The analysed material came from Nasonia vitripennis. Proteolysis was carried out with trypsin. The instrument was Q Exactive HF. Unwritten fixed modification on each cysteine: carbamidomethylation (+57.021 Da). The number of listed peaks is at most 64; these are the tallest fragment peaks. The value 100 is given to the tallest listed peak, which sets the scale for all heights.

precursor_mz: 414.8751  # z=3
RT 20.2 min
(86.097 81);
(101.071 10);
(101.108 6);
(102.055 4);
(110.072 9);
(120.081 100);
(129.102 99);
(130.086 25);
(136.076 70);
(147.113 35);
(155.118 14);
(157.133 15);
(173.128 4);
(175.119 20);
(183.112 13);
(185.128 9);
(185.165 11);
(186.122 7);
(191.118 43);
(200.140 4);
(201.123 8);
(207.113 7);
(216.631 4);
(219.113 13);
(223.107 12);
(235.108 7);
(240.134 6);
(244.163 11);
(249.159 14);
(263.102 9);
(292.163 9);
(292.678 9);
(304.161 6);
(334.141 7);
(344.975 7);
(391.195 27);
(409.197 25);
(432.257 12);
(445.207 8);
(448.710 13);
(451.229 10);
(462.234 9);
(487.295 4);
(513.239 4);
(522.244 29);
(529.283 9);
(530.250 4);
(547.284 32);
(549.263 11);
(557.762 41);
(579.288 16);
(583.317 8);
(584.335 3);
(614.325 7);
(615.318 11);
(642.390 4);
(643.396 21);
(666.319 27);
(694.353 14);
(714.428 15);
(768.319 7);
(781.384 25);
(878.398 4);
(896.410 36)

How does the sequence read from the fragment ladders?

The precursor, m/z 414.8751 with charge state 3+, has neutral mass 1241.603 Da.

The y-ion series, read from the C-terminus, with a start of 19.018 (water plus a proton):
y1 147.113: +128.095 = K
y3 432.257: +285.144 = a gap consistent with E + R, or V + W
y4 547.284: +115.027 = D
y5 694.353: +147.069 = F
y6 781.384: +87.031 = S
y7 896.410: +115.026 = D
Between the last y ion and the whole peptide (MH+): 346.20 = a gap, left open

b-ion series, N-terminus onward, starting at 1.007 (a proton):
b2 200.140: +199.133 = a gap consistent with A + K
b4 462.234: +262.094 = a gap consistent with D + F, or M + M
b5 549.263: +87.029 = S

Joining the ladders at b 200.140 and y 896.410: 147.07 = F

These singly charged ions give only part of the sequence: [199.133 Da]FDSFD[285.144 Da]K.

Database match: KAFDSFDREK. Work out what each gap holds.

199.133: KA, 199.132 by calculation
285.144: RE, 285.144 by calculation
Its calculated mass is 1241.604 Da, and the precursor gives 1241.603.

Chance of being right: 99%
Assignments: 147.113: y1 | 432.257: y3 | 216.631: y3++ | 547.284: y4 | 694.353: y5 | 781.384: y6 | 391.195: y6++ | 896.410: y7 | 448.710: y7++ | 522.244: y8++ | 557.762: y9++ | 200.140: b2 | 462.234: b4 | 549.263: b5 | 129.102: y1-H2O | 130.086: y1-NH3 | 878.398: y7-H2O | 513.239: y8-H2O++ | 183.112: b2-NH3 | 445.207: b4-NH3 | 223.107: b4-NH3++ | 101.108: a1 | 409.197: prec-NH3+++ | 191.118: AF-CO internal | 207.113: SF-CO internal | 219.113: AF internal | 235.108: SF internal | 263.102: FD internal | 334.141: AFD internal | 102.055: imm. E | 120.081: imm. F